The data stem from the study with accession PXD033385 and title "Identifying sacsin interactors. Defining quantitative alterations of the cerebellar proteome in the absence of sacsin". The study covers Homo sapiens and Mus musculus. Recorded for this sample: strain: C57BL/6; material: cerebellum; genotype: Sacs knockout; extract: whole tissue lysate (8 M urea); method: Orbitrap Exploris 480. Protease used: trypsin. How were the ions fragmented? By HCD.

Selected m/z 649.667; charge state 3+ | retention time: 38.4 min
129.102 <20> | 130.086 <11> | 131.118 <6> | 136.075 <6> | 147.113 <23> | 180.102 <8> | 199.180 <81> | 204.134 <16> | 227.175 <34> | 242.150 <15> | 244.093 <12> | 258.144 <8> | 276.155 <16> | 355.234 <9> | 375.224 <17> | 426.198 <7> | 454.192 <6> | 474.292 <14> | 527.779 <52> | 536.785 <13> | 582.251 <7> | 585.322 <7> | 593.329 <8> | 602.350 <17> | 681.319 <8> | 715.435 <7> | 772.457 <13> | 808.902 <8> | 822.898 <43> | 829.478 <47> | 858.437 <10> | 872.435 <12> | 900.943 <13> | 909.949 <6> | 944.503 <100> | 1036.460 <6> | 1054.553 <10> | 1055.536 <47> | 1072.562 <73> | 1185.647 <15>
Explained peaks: 147.113 = y1 | 204.134 = y2 | 822.898 = b15++ | 872.435 = b16++ | 900.943 = b17++ | 129.102 = y1-H2O | 130.086 = y1-NH3 | 136.075 = imm(Y)
Top hit: RGGPNYQEGLRVMGEVGK - 60%
Measured neutral mass: 1945.979 Da
Probably co-isolated: ILQDGGLQVVEK, 2+, precursor 649.87. Ions: 227.175 = b2 | 276.155 = y2 | 355.234 = b3 | 375.224 = y3 | 474.292 = y4 | 602.350 = y5 | 715.435 = y6 | 772.457 = y7 | 829.478 = y8 | 944.503 = y9 | 1072.562 = y10 | 1185.647 = y11